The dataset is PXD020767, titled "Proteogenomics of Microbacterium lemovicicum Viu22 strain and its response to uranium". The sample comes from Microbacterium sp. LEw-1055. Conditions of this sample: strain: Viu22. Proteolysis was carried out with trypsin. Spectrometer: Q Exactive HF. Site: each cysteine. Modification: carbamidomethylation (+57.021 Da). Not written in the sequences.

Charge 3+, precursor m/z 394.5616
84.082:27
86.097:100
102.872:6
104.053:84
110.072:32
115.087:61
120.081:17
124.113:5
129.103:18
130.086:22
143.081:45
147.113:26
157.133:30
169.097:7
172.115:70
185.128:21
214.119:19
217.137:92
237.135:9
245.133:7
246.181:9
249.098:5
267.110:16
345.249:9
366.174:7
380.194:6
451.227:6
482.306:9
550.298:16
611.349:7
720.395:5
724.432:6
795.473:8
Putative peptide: MLAAALEHVVK [high, 99%]
Chemical formula: C53H92N14O14S
Observed mass: 1180.663 Da
Peak assignments: 147.113 (y_1) | 246.181 (y_2) | 345.249 (y_3) | 482.306 (y_4) | 611.349 (y_5) | 724.432 (y_6) | 795.473 (y_7) | 245.133 (b_2) | 129.103 (y_1-H2O) | 130.086 (y_1-NH3) | 217.137 (a_2) | 115.087 (internal-AA-CO) | 143.081 (internal-AA) | 157.133 (internal-LA-CO) | 185.128 (internal-LA) | 214.119 (internal-AAA) | 237.135 (internal-HV) | 249.098 (internal-EH-H2O) | 267.110 (internal-EH) | 366.174 (internal-EHV) | 380.194 (internal-LEH) | 451.227 (internal-ALEH) | 84.082 (imm(K-NH3)) | 86.097 (imm(L/I)) | 104.053 (imm(M)) | 110.072 (imm(H))